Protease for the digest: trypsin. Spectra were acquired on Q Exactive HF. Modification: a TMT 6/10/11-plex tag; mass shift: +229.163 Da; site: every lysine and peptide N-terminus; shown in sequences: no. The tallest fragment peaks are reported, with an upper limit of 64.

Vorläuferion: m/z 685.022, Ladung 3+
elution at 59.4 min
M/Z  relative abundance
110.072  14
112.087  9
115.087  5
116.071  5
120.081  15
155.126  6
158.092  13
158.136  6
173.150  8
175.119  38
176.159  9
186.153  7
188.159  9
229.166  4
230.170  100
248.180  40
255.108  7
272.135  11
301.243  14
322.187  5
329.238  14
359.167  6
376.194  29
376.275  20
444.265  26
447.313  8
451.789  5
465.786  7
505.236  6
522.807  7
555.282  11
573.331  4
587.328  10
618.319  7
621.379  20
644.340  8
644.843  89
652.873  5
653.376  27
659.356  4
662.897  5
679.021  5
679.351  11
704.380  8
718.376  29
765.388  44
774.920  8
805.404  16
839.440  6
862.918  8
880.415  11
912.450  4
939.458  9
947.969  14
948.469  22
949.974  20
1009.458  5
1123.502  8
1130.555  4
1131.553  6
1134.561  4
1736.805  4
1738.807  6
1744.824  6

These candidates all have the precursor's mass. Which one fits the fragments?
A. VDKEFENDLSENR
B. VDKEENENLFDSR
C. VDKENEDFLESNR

C
For the b and y ions, the match counts are 11 for A, 10 for B and 19 for C.

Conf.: 0.99
Ion assignments: 230.17 is cleaved tag | 644.84 is b7++ | 765.39 is y6 | 175.12 is y1 | 718.38 is b8++ | 376.19 is y3 | 444.27 is b2 | 805.40 is y11++ | 120.08 is immonium F | 329.24 is b1 | 301.24 is a1 | 158.09 is y1-NH3 | 272.14 is y2-NH3 | 880.42 is y7 | 679.35 is p-NH3+++ | 587.33 is b6++ | 112.09 is immonium R-NH3 | 774.92 is b9++ | 862.92 is y12++ | 1123.50 is y9 | 618.32 is y5 | 522.81 is b5++ | 465.79 is b4++ | 505.24 is y4 | 359.17 is y3-NH3 | 839.44 is b10++ | 1009.46 is y8 | 679.02 is p-H2O+++